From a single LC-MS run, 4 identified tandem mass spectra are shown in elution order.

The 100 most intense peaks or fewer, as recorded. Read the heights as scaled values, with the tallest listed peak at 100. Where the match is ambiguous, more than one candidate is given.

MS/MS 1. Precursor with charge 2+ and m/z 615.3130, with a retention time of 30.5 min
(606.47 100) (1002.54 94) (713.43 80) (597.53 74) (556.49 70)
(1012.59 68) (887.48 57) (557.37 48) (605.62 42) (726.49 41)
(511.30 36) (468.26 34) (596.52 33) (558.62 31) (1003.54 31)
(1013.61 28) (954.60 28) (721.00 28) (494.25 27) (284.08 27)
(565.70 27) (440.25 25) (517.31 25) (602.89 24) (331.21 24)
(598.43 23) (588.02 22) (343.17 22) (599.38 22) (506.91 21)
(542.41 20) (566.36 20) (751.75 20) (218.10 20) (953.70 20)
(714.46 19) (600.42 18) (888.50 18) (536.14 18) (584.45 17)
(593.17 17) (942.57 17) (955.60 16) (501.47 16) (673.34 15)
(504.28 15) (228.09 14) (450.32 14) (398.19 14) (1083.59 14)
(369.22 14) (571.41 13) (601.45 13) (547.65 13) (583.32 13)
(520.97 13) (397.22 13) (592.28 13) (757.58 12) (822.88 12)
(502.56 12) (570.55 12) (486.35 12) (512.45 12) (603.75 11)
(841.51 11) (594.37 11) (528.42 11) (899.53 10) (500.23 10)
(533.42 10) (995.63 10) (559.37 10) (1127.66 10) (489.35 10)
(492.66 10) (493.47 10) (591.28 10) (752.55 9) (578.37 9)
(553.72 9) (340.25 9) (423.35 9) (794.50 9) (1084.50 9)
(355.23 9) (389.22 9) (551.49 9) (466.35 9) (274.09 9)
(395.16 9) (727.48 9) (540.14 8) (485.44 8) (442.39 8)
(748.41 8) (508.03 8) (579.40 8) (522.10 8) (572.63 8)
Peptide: LNDC[Propionamide]VGPEIAK
Conf.: near certain, 99%
Close rivals: nothing close
Formula: C52H88N14O18S
Error: -0.6 ppm
Explained intensity: 34%
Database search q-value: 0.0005
Peaks accounted for: 218.10 -> y2; 331.21 -> y3; 557.37 -> y5; 713.43 -> y7; 887.48 -> y8; 1002.54 -> y9; 228.09 -> b2; 343.17 -> b3; 517.31 -> b4; 673.34 -> b6; 1012.59 -> b9; 1083.59 -> b10; 500.23 -> b4-NH3; 606.47 -> precursor-H2O^2; 714.46 -> y7 isotope; 888.50 -> y8 isotope; 1003.54 -> y9 isotope; 1013.61 -> b9 isotope; 1084.50 -> b10 isotope

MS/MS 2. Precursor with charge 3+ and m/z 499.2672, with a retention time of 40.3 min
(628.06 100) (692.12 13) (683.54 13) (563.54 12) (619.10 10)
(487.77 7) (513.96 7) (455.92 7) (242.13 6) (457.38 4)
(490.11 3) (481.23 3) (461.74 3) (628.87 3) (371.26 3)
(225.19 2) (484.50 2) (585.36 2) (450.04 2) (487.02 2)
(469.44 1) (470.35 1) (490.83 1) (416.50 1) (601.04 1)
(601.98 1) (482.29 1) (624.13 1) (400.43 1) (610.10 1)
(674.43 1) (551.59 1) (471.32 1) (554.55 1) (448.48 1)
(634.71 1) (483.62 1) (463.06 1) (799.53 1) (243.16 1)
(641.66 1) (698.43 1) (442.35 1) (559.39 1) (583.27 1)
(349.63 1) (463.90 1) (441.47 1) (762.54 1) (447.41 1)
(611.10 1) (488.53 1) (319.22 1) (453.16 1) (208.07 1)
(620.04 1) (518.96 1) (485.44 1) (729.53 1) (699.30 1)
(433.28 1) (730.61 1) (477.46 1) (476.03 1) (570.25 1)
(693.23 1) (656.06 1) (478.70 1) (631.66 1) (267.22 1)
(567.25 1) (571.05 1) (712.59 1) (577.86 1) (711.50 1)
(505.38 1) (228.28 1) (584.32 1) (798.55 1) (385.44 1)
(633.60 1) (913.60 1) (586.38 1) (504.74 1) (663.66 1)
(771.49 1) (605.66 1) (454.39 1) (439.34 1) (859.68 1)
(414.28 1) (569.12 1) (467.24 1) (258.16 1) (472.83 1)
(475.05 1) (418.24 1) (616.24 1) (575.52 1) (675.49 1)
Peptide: IQEVLNTLEHSGR
Conf.: near certain, 99%
Close rivals: nothing close
Formula: C63H106N20O22
Error: +0.5 ppm
Explained intensity: 65%
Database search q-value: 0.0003
Peaks accounted for: 457.38 -> y8^2; 513.96 -> y9^2; 563.54 -> y10^2; 628.06 -> y11^2; 692.12 -> y12^2; 461.74 -> y12^3; 242.13 -> b2; 371.26 -> b3; 619.10 -> y11-H2O^2; 225.19 -> b2-NH3

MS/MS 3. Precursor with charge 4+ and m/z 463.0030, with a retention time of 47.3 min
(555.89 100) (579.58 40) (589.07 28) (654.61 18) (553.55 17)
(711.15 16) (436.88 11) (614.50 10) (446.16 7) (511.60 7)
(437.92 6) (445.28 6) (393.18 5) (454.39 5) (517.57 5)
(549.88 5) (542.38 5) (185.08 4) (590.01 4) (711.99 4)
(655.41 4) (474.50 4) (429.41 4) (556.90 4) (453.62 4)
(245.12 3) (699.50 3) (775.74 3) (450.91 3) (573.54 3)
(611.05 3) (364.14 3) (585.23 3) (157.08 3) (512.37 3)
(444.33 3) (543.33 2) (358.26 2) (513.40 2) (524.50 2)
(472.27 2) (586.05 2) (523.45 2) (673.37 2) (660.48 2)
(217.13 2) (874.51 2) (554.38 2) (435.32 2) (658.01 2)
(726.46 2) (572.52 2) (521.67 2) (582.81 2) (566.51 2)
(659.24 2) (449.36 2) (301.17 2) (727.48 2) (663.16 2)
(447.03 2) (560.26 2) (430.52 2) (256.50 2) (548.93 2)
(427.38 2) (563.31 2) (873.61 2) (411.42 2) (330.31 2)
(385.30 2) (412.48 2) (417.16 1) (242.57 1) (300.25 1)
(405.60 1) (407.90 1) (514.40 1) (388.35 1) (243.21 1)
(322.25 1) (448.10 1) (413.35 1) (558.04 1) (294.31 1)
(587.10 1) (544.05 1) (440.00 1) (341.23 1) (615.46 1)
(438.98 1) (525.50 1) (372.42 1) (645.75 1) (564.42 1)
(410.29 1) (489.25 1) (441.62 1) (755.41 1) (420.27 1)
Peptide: LADEIMAGFKGEGAAIKK
Conf.: near certain, 99%
Close rivals: nothing close
Formula: C82H137N21O25S
Error: +0.7 ppm
Explained intensity: 55%
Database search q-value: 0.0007
Peaks accounted for: 553.55 -> y11^2; 589.07 -> y12^2; 654.61 -> y13^2; 436.88 -> y13^3; 711.15 -> y14^2; 775.74 -> y15^2; 555.89 -> y16^3; 579.58 -> y17^3; 185.08 -> b2; 429.41 -> b4; 542.38 -> b5; 673.37 -> b6; 699.50 -> y7-NH3

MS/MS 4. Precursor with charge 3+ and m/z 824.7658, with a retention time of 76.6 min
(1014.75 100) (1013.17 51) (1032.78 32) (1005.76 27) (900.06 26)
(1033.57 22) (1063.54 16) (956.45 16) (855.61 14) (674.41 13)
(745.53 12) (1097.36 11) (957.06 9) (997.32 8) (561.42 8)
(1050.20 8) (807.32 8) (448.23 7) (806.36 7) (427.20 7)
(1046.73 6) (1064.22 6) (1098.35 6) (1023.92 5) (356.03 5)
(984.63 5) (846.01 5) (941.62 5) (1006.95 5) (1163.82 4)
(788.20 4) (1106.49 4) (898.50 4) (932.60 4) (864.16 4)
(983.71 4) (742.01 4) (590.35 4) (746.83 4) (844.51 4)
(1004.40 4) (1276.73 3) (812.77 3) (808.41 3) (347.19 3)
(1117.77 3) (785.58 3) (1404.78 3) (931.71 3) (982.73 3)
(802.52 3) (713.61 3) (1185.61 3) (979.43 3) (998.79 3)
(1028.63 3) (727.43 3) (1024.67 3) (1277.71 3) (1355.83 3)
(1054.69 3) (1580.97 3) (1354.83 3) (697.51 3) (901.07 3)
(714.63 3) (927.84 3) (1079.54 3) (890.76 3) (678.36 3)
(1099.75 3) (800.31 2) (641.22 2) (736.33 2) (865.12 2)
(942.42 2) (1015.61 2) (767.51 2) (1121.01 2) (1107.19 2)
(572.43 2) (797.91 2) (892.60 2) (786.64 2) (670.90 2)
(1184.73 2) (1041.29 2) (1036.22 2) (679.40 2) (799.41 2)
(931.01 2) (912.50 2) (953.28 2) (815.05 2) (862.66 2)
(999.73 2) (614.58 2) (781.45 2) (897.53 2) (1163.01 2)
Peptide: EMLAPTAAIVGMGLADSVALITDGR
Conf.: near certain, 99%
Close rivals: nothing close
Formula: C106H182N28O35S2
Error: -0.3 ppm
Explained intensity: 53%
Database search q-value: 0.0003
Peaks accounted for: 347.19 -> y3; 448.23 -> y4; 561.42 -> y5; 674.41 -> y6; 745.53 -> y7; 931.71 -> y9; 1046.73 -> y10; 1117.77 -> y11; 1014.75 -> y21^2; 1050.20 -> y22^2; 785.58 -> b8; 898.50 -> b9; 997.32 -> b10; 1185.61 -> b12; 1355.83 -> b14; 900.06 -> b19^2; 956.45 -> b20^2; 1013.17 -> b21^2; 1063.54 -> b22^2; 727.43 -> y7-H2O; 1028.63 -> y10-H2O; 1005.76 -> y21-H2O^2; 855.61 -> b18-H2O^2

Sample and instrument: Metaproteomics of a methanogenic limonene-degrading enrichment culture containing Methanosaeta and the Omnitrophica (OP3) epibiont Candidatus Velamenicoccus archaeovorus, to study its predatory metabolism. Two replicate cultures were split by differential centrifugation into three cell fractions (10kS cells, 100S aggregates, 100S cells), each separated by SDS-PAGE into 10 gel slices. Sample details: run type: fraction series; organism: Methanosaeta and Candidatus Velamenicoccus archaeovorus (enrichment culture); material: cells; medium: methanogenic medium with limonene as carbon source; extract: 10 000 S pellet (10kS cells); fraction: gel slice 10. Digestion of the proteins employed trypsin. The instrument in this experiment was LTQ Orbitrap Velos; ions were fragmented by CID. MS2 resolution: low (0.5 m/z tolerance).